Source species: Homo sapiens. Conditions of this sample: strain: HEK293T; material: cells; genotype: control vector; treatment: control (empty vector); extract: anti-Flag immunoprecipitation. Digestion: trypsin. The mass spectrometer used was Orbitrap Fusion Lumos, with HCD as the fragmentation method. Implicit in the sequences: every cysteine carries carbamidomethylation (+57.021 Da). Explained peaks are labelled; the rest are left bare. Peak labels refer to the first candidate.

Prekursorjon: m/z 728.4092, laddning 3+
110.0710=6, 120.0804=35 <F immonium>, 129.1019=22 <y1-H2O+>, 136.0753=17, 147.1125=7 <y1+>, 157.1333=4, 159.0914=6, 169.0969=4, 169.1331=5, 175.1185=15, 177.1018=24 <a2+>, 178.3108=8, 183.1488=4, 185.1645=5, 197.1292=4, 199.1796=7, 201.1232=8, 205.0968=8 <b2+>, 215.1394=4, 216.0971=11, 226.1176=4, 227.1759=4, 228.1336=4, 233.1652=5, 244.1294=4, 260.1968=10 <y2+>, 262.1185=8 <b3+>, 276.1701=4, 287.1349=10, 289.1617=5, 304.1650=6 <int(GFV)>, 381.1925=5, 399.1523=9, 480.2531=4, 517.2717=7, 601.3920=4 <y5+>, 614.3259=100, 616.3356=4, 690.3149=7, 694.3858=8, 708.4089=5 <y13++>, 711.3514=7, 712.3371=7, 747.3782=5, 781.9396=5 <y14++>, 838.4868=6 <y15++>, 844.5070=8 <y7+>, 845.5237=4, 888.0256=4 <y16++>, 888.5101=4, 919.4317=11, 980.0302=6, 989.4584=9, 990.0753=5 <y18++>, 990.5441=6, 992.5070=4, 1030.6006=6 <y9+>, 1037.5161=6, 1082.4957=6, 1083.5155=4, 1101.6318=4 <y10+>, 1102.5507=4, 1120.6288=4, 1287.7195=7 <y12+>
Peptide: GFGFVLFKDAASVDKVLELK [confident, 99%]
Modified residues: none
Theoretical neutral mass: 2182.2038 Da
Mass error: +0.9 ppm
Share of listed intensity explained: 31%
Backbone bonds with an ion: 13 of 19
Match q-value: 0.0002
Source protein: Heterogeneous nuclear ribonucleoprotein D-like (HNRNPDL, O14979)
Residues: 190-209
Organism: Homo sapiens
Precursor neutral mass: 2182.206 Da
Order not shown by the fragments: G1-F2, D9-A10, S12-V13, D14-K15, V16-E18